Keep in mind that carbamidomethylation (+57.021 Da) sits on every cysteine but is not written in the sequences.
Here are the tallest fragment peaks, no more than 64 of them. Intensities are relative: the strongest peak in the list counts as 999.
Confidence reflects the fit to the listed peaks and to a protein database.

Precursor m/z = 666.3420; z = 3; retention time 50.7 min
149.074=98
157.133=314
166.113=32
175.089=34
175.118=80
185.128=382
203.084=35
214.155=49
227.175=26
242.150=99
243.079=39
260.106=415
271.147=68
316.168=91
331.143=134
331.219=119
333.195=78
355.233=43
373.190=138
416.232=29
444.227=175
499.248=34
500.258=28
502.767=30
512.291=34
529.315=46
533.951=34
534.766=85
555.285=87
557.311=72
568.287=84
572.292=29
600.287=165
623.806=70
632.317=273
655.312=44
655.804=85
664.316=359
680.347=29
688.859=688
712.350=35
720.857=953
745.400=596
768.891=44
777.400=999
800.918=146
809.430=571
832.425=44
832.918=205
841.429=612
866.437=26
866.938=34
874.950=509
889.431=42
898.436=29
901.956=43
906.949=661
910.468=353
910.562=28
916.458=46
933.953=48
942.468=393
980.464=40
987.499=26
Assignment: LAMQIIQMAGM(ox)YLGERR
Match confidence: 0.98
Not ruled out: -
PTMs: oxidation on M11 | Molecular formula: C85H145N25O24S3 | Calculated mass: 1996.0056 Da | Intensity explained: 91% | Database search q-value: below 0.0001 | Residues the ladder does not order: G10-E15
Fragment matches: 175.118 (y1) | 331.219 (y2) | 166.113 (y2++) | 499.248 (y8++) | 534.766 (y9++) | 600.287 (y10++) | 664.316 (y11++) | 720.857 (y12++) | 777.400 (y13++) | 841.429 (y14++) | 906.949 (y15++) | 942.468 (y16++) | 185.128 (b2) | 316.168 (b3) | 444.227 (b4) | 557.311 (b5) | 500.258 (y4-NH3) | 980.464 (y8-NH3) | 502.767 (y9-CH4SO++) | 568.287 (y10-CH4SO++) | 632.317 (y11-CH4SO++) | 655.312 (y11-H2O++) | 655.804 (y11-NH3++) | 688.859 (y12-CH4SO++) | 712.350 (y12-NH3++) | 745.400 (y13-CH4SO++) | 768.891 (y13-NH3++) | 809.430 (y14-CH4SO++) | 832.425 (y14-H2O++) | 832.918 (y14-NH3++) | 874.950 (y15-CH4SO++) | 898.436 (y15-NH3++) | 910.468 (y16-CH4SO++) | 933.953 (y16-NH3++) | 157.133 (a2) | 416.232 (a4) | 529.315 (a5) | 175.089 (internal AM-CO) | 203.084 (internal AM) | 214.155 (internal QI-CO) | 227.175 (internal II) | 242.150 (internal QI) | 260.106 (internal MQ) | 331.143 (internal AMQ) | 355.233 (internal QII) | 373.190 (internal MQI)

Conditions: The sample originates from Prevotella intermedia ATCC 25611 = DSM 20706. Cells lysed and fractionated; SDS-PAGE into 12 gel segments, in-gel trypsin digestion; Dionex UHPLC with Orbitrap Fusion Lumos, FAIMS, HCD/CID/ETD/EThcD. Conditions of this sample: strain: ATCC 25611. Digested with trypsin. For these measurements the instrument was Orbitrap Fusion Lumos.